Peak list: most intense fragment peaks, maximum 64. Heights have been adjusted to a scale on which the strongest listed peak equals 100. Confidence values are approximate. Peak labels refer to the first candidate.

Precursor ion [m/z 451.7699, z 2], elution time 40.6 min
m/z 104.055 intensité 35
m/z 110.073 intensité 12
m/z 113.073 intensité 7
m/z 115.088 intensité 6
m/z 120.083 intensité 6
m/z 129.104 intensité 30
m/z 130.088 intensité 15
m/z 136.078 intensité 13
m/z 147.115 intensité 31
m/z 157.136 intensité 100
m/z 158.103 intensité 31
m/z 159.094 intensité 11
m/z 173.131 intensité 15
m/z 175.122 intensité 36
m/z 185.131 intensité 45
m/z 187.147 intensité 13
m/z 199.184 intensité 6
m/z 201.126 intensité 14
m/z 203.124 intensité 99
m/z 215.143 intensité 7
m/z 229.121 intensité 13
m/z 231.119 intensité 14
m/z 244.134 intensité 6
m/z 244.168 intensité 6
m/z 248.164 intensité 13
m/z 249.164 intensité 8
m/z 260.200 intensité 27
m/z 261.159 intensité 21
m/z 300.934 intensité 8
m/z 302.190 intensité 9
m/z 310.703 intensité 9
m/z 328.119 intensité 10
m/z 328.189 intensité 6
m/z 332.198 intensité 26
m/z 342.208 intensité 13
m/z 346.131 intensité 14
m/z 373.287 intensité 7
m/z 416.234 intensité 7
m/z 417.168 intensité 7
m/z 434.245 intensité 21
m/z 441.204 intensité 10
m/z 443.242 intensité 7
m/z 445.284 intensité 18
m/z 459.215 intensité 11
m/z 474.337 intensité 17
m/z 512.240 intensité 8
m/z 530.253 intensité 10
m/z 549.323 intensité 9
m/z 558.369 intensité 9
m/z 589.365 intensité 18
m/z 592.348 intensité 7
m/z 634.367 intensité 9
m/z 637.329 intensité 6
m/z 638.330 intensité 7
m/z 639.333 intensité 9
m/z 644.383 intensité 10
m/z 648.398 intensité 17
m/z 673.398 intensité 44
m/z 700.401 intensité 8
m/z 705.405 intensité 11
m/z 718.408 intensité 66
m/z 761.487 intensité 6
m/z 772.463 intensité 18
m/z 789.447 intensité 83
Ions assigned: 147.115: y1 | 260.200: y2 | 373.287: y3 | 474.337: y4 | 589.365: y5 | 718.408: y6 | 789.447: y7 | 185.131: b2 | 530.253: b5 | 129.104: y1-H2O | 130.088: y1-NH3 | 700.401: y6-H2O | 512.240: b5-H2O | 157.136: a2 | 328.119: internal EDT-H2O | 346.131: internal EDT | 417.168: internal AEDT | 459.215: internal EDTL
What it could be:
* LAEDTLLK	very high, 99%
Precursor mass error: +14.6 ppm | Explained intensity: 43% | Bond coverage: 7 of 7 | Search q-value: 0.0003 | Precursor neutral mass: 901.525 Da

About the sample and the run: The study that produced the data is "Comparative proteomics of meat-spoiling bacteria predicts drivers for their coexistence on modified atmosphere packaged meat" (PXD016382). Sample conditions: material: bacterial cells; medium: meat simulation medium; time: exponential growth phase. The sample was digested using trypsin. Instrument: Q Exactive HF-X; fragmentation: HCD.